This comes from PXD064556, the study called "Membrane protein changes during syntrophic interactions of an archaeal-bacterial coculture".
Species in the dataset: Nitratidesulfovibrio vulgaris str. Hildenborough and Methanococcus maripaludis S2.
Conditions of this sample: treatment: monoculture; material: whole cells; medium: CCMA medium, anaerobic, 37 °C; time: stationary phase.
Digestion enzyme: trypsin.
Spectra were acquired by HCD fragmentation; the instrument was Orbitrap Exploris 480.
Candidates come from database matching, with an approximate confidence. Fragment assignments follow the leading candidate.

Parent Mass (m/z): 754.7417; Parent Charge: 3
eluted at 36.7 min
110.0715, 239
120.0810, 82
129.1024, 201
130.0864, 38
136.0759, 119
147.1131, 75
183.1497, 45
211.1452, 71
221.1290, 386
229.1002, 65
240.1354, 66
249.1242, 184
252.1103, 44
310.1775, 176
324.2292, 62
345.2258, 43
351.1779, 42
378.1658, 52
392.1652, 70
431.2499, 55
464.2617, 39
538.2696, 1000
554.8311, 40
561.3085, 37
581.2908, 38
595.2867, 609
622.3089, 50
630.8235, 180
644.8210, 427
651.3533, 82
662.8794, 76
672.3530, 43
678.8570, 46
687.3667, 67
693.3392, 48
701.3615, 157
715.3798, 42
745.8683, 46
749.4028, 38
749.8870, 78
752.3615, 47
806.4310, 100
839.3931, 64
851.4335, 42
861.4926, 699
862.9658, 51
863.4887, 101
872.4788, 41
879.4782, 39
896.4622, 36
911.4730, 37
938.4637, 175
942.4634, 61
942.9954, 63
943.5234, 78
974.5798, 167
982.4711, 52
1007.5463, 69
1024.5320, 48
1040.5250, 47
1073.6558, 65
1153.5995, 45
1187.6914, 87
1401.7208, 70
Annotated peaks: 147.1131 = y1 +K; 310.1775 = y2 +Y; 538.2696 = y4 +PM; 651.3533 = y5 +I; 861.4926 = y7 +PL; 431.2499 = y7^2; 974.5798 = y8 +I; 1073.6558 = y9 +V; 1187.6914 = y10 +N; 662.8794 = y11^2 +H; 1007.5463 = y17^2; 249.1242 = b2 +TF; 378.1658 = b3 +E; 839.3931 = b7; 938.4637 = b8 +V; 595.2867 = b10^2 +HN; 644.8210 = b11^2 +V; 1401.7208 = b12 +I; 701.3615 = b12^2; 749.8870 = b13^2 +P; 806.4310 = b14^2 +L; 862.9658 = b15^2 +I; 129.1024 = y1-18; 130.0864 = y1-17; 221.1290 = a2; 183.1497 = int. IP-28; 211.1452 = int. IP; 229.1002 = int. PM; 252.1103 = int. HN; 324.2292 = int. IPL; 351.1779 = int. VHN; 392.1652 = int. PMY; 464.2617 = int. HNVI; 110.0715 = imm. H; 120.0810 = imm. F; 136.0759 = imm. Y
Peptide candidates: {"TFEKDAFVHNVIPLIPMYK": "very strong, 99%"}
Chemical formula: C108H164N24O27S
Calculated monoisotopic mass: 2261.1918 Da
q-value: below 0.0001
Protein's organism: Methanococcus maripaludis
Precursor neutral mass: 2261.203 Da
Order taken from the database: T1-F2, K4-F7, P16-M17